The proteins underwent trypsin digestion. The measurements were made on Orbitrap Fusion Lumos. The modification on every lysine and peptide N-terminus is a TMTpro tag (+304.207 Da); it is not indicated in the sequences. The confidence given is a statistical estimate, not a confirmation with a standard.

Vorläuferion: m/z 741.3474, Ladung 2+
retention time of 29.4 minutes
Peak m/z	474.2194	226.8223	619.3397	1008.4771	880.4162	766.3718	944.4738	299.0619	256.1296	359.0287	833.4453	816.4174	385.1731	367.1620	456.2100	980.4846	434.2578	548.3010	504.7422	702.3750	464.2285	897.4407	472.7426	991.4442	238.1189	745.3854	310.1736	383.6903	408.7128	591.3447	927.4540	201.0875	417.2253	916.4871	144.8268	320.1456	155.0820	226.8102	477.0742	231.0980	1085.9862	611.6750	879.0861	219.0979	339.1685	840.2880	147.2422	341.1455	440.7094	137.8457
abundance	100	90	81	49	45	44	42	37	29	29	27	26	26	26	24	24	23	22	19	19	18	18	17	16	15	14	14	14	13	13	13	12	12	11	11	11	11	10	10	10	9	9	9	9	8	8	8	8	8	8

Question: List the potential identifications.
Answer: ENAM[Oxidation]NQPGTEA (very strong)

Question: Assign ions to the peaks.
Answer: y(5) at 474.2194, b(3) at 619.3397, b(6) at 1008.4771, b(5) at 880.4162, b(4) at 766.3718, b(6)-CH4SO at 944.4738, internal PGT at 256.1296, b(5)-CH4SO at 816.4174, internal PGTE at 385.1731, y(5)-H2O at 456.2100, a(6) at 980.4846, b(1) at 434.2578, b(2) at 548.3010, b(4)-CH4SO at 702.3750, b(6)-NH3 at 991.4442, internal PGT-H2O at 238.1189, a(3) at 591.3447, y(2)-H2O at 201.0875, y(3) at 320.1456, y(2) at 219.0979

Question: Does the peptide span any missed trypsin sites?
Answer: The peptide contains none.

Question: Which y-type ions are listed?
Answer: y2, y3 and y5.